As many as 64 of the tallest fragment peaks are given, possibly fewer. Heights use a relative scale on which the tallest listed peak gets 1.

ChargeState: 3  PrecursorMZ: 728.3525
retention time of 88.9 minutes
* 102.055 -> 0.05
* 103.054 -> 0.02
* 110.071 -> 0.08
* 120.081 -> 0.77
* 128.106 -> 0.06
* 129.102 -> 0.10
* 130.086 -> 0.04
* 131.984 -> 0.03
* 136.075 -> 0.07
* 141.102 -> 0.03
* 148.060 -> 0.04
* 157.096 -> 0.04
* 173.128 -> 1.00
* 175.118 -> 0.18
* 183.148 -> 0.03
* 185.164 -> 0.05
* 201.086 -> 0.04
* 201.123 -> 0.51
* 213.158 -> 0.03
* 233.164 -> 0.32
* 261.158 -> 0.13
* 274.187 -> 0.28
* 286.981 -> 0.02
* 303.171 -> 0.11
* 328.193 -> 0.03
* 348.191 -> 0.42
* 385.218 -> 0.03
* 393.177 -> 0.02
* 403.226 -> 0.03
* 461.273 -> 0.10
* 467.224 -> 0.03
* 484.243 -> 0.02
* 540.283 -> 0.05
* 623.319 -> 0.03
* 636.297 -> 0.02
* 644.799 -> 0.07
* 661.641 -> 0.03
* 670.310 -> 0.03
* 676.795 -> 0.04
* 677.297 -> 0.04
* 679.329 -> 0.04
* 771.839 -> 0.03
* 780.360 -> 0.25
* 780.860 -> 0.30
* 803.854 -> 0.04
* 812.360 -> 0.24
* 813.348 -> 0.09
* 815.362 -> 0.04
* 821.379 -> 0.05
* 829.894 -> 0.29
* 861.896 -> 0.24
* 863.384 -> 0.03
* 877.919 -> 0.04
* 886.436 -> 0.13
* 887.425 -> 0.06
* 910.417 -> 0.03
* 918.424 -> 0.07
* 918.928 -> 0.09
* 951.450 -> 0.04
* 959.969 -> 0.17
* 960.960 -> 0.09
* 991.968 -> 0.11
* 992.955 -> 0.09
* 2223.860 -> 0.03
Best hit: SIFIVGVDNVSSQQM(+15.99)HEVR and a sodium ion in place of a proton (+21.982 Da), position not fixed by the fragments
ID confidence: 40%
Explained peaks:
* 102.055 -> 0.05 imm(E)
* 103.054 -> 0.02 unknown
* 110.071 -> 0.08 imm(H)
* 120.081 -> 0.77 imm(F)
* 128.106 -> 0.06 unknown
* 129.102 -> 0.10 int. VG-CO
* 130.086 -> 0.04 unknown
* 131.984 -> 0.03 unknown
* 136.075 -> 0.07 unknown
* 141.102 -> 0.03 unknown
* 148.060 -> 0.04 unknown
* 157.096 -> 0.04 int. VG
* 173.128 -> 1.00 a2
* 175.118 -> 0.18 y1
* 183.148 -> 0.03 unknown
* 185.164 -> 0.05 int. IV-CO
* 201.086 -> 0.04 unknown
* 201.123 -> 0.51 b2
* 213.158 -> 0.03 int. IV
* 233.164 -> 0.32 int. IF-CO
* 261.158 -> 0.13 int. IF
* 274.187 -> 0.28 y2
* 286.981 -> 0.02 unknown
* 303.171 -> 0.11 unknown
* 328.193 -> 0.03 unknown
* 348.191 -> 0.42 b3
* 385.218 -> 0.03 y3-H2O
* 393.177 -> 0.02 unknown
* 403.226 -> 0.03 y3
* 461.273 -> 0.10 b4
* 467.224 -> 0.03 unknown
* 484.243 -> 0.02 unknown
* 540.283 -> 0.05 y4
* 623.319 -> 0.03 y5-CH4SO
* 636.297 -> 0.02 unknown
* 644.799 -> 0.07 unknown
* 661.641 -> 0.03 unknown
* 670.310 -> 0.03 unknown
* 676.795 -> 0.04 unknown
* 677.297 -> 0.04 unknown
* 679.329 -> 0.04 unknown
* 771.839 -> 0.03 unknown
* 780.360 -> 0.25 y14-CH4SO(2+)
* 780.860 -> 0.30 y14-CH4SO(2+) M+1
* 803.854 -> 0.04 y14-NH3(2+)
* 812.360 -> 0.24 y14(2+)
* 813.348 -> 0.09 unknown
* 815.362 -> 0.04 unknown
* 821.379 -> 0.05 unknown
* 829.894 -> 0.29 y15-CH4SO(2+)
* 861.896 -> 0.24 y15(2+)
* 863.384 -> 0.03 unknown
* 877.919 -> 0.04 unknown
* 886.436 -> 0.13 y16-CH4SO(2+)
* 887.425 -> 0.06 unknown
* 910.417 -> 0.03 unknown
* 918.424 -> 0.07 y16(2+)
* 918.928 -> 0.09 y16(2+) M+1
* 951.450 -> 0.04 unknown
* 959.969 -> 0.17 y17-CH4SO(2+)
* 960.960 -> 0.09 unknown
* 991.968 -> 0.11 y17(2+)
* 992.955 -> 0.09 unknown
* 2223.860 -> 0.03 unknown

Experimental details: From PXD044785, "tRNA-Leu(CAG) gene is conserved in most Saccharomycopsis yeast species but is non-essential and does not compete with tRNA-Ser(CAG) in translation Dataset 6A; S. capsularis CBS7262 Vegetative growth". The analysed material came from Saccharomycopsis capsularis. The study asks whether the conserved tRNA-Leu(CAG) gene in Saccharomycopsis yeasts causes CUG codons to be translated as leucine, particularly during sporulation. This dataset profiles the proteome of vegetatively grown S. capsularis CBS7262. One sample was analysed as a fractionated digest and as a whole cell lysate, to check CUG codon translation by mass spectrometry. The sample: strain: CBS7262; material: cells; time: vegetative growth, 3 days; medium: YPD agar. The enzyme used for digestion was trypsin. Spectra were recorded on Q Exactive using HCD fragmentation.